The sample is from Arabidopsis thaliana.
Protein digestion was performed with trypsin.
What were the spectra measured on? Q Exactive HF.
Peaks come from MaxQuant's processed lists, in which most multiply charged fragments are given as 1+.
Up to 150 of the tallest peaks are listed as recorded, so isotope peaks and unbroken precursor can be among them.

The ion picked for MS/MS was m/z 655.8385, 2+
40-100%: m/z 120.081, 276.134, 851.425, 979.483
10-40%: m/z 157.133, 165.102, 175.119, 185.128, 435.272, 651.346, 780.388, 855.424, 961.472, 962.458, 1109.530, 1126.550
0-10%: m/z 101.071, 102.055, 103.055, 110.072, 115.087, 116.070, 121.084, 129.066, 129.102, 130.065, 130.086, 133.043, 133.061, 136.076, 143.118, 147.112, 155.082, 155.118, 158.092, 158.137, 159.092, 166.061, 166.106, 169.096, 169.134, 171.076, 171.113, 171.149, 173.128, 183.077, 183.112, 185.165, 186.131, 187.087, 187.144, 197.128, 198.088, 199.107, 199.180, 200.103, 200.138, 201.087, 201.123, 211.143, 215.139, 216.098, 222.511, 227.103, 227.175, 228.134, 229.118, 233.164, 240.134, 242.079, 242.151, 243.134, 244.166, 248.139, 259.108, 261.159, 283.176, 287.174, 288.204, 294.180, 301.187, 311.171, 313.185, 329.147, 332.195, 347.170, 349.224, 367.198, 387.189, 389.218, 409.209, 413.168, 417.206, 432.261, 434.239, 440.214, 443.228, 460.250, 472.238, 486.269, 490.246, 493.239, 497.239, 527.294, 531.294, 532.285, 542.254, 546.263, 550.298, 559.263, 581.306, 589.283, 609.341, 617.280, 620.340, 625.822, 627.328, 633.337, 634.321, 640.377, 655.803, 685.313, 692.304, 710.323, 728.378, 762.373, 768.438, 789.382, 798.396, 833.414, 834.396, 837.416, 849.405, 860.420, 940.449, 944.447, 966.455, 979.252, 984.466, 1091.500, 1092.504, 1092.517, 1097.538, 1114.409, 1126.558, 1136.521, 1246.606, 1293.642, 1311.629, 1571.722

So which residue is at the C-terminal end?
Arginine [R].

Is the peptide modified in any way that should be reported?
Negative.

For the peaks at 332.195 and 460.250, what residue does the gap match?
The difference is 128.055, which corresponds to glutamine (Q), residue mass 128.059.

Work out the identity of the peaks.
101.071 [Imm-Q], 102.055 [Imm-E], 120.081 [Imm-F], 121.084 [Imm-F+i], 157.133 [a2], 158.092 [y1-NH3], 158.137 [a2+i], 175.119 [y1], 183.077 [internal AE-H2O], 185.128 [b2], 186.131 [b2+i], 200.103 [internal QA], 201.087 [internal AE], 233.164 [internal LF-CO], 248.139 [internal FQ-CO], 261.159 [internal LF], 276.134 [internal FQ], 288.204 [y2], 329.147 [internal QAE], 332.195 [b3], 347.170 [internal FQA], 389.218 [internal LFQ], 432.261 [a4], 435.272 [y3], 443.228 [b4-NH3], 460.250 [b4], 490.246 [y8²⁺], 531.294 [b5], 532.285 [y4-H2O], 550.298 [y4], 633.337 [y5-H2O], 634.321 [y5-NH3], 651.346 [y5], 762.373 [y6-H2O], 780.388 [y6], 833.414 [y7-H2O], 834.396 [y7-NH3], 851.425 [y7], 961.472 [y8-H2O], 962.458 [y8-NH3], 979.483 [y8], 1109.530 [y9-NH3], 1126.550 [y9]

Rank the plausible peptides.
ALFQAETDFLR
Confidence: confident
Next best: none close

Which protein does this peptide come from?
Probable protein phosphatase 2C 40 (At3g16560, Q9LUS8), residues 250 to 260; number of other genes with the same peptide: 3.

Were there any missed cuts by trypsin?
Zero.